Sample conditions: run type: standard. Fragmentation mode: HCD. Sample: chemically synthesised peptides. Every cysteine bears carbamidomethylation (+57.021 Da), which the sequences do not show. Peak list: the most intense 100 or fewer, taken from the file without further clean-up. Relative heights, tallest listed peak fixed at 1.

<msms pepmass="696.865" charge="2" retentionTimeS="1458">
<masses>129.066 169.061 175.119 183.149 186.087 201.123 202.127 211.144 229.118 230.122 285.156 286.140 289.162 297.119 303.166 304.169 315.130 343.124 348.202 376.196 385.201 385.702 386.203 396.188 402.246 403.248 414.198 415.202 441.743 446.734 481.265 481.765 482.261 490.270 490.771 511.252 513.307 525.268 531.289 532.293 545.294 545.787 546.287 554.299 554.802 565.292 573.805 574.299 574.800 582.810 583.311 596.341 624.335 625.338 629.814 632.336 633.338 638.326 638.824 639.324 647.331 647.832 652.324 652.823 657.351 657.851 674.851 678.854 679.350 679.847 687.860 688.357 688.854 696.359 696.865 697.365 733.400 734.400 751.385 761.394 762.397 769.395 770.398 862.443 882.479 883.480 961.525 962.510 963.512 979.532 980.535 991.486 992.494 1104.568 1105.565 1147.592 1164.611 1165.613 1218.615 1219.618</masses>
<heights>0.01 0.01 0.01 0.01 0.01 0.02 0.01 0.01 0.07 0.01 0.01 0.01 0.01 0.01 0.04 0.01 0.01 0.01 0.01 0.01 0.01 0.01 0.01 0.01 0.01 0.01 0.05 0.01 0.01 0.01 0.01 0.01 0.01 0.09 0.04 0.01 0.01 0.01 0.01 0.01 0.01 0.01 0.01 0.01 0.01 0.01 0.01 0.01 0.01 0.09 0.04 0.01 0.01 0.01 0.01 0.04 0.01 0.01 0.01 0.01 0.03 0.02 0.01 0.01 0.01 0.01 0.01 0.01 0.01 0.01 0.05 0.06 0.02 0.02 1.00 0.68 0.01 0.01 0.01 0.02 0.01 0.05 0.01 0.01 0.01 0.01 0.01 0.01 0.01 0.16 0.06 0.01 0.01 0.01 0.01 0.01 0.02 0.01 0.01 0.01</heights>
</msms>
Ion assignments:
175.119,y1
183.149,PL-CO internal
186.087,GQ internal
201.123,a2
202.127,a2 isotope
211.144,PL internal
229.118,b2
230.122,b2 isotope
286.140,b3
289.162,y2
297.119,EGQ-H2O internal
315.130,EGQ internal
348.202,PLH internal
376.196,y6-H2O++
385.201,y6++
385.702,y6++ isotope
386.203,a4
396.188,b4-H2O
402.246,y3
403.248,y3 isotope
414.198,b4
415.202,b4 isotope
441.743,y7++
481.265,y8-H2O++
481.765,y8-H2O++ isotope
490.270,y8++
490.771,y8++ isotope
511.252,b5
531.289,y4
532.293,y4 isotope
545.294,y9-H2O++
545.787,y9-NH3++
546.287,y9-NH3++ isotope
554.299,y9++
554.802,y9++ isotope
573.805,y10-H2O++
574.299,y10-NH3++
574.800,y10-NH3++ isotope
582.810,y10++
583.311,y10++ isotope
596.341,a6
624.335,b6
625.338,b6 isotope
632.336,y5
633.338,y5 isotope
638.326,y11-H2O++
638.824,y11-H2O++ isotope
639.324,y11-H2O++ 2nd isotope
647.331,y11++
647.832,y11++ isotope
687.860,precursor-H2O++
688.357,precursor-NH3++
688.854,precursor-NH3++ isotope
696.865,precursor++
697.365,precursor++ isotope
733.400,a7
734.400,a7 isotope
751.385,y6-H2O
761.394,b7
762.397,b7 isotope
769.395,y6
770.398,y6 isotope
862.443,b8
882.479,y7
883.480,y7 isotope
961.525,y8-H2O
962.510,y8-NH3
963.512,y8-NH3 isotope
979.532,y8
980.535,y8 isotope
991.486,b9
992.494,b9 isotope
1104.568,b10
1105.565,b10 isotope
1147.592,y10-NH3
1164.611,y10
1165.613,y10 isotope
1218.615,b11
1219.618,b11 isotope
ID: VEGQPLHTELNR
Estimated probability: 99%
PTMs: none; Monoisotopic mass: 1391.7157 Da; Matched intensity: 96%; Bond coverage: 11 of 11; Measured neutral mass: 1391.715 Da; Order not shown by the fragments: none